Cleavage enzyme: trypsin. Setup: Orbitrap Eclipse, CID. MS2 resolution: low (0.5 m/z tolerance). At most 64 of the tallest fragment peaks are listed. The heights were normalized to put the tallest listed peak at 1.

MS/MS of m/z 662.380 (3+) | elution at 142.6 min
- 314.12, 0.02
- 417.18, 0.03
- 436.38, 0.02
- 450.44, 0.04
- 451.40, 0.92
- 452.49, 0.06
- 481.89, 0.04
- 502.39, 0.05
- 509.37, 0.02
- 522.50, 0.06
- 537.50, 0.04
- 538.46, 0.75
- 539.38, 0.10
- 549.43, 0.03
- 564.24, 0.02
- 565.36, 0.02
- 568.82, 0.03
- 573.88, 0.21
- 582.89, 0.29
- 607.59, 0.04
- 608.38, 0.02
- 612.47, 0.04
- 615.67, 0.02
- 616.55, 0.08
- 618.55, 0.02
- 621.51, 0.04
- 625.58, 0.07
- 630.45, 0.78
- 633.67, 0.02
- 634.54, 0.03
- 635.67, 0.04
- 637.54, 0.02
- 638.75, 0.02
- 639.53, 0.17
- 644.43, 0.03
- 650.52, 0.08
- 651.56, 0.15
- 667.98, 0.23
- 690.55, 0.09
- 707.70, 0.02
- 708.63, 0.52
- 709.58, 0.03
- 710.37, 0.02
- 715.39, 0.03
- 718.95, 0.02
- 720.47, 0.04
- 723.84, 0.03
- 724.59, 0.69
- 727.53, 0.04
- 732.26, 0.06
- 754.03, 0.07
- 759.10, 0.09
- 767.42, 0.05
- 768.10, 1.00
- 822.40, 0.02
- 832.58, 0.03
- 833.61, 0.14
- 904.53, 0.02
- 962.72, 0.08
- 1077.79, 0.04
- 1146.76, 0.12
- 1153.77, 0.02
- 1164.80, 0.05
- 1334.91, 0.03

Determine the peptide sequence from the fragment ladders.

The precursor m/z of 662.380 at charge 3+ translates to a neutral mass of 1984.118 Da.

y series | from C-terminus | start H2O + H+ (19.018):
y1 451.40: +432.38 = K(+304.21)
y2 538.46: +87.06 = S
y3 651.56: +113.10 = L/I
y4 708.63: +57.07 = G
MH+ - last y ion: 1276.50 = an open gap

From a start of one proton (1.007), the b ions read from the N-terminal end:
b1 436.38: +435.37 = M with the terminal +304.21
b2 549.43: +113.05 = L/I
b4 720.47: +171.04 = a gap that may be G + N (this step gives no order)
b5 833.61: +113.14 = L/I
b6 962.72: +129.11 = E
b7 1077.79: +115.07 = D
b8 1164.80: +87.01 = S
b10 1334.91: +170.11 = a gap that may be A + V, or G + L/I (this step gives no order)
Subtract the last b ion from the whole peptide (MH+, less water): 632.20 = an open gap

b 1164.80 plus y 708.63 differs from the neutral mass plus two protons by 112.70 = L/I

Sequence with mass gaps: (+304.21)-ML[171.04]LEDSLGLSK(+304.21). Any L could be I.

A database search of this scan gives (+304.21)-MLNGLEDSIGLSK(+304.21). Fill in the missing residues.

NG weighs 171.064, for the gap of 171.04.
The peptide's calculated mass is 1984.116 Da.

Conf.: 99%
Peaks accounted for:
436.38  b(1)
451.40  y(1)
452.49  y(1) M+1
481.89  b(6)²⁺
538.46  y(2)
549.43  b(2)
573.88  b(8)-H2O²⁺
582.89  b(8)²⁺
630.45  b(9)-H2O²⁺
634.54  y(3)-NH3
639.53  b(9)²⁺
651.56  y(3)
667.98  b(10)²⁺
690.55  y(4)-H2O
708.63  y(4)
709.58  y(4) M+1
720.47  b(4)
724.59  b(11)²⁺
759.10  b(12)-H2O²⁺
768.10  b(12)²⁺
833.61  b(5)
962.72  b(6)
1077.79  b(7)
1146.76  b(8)-H2O
1164.80  b(8)
1334.91  b(10)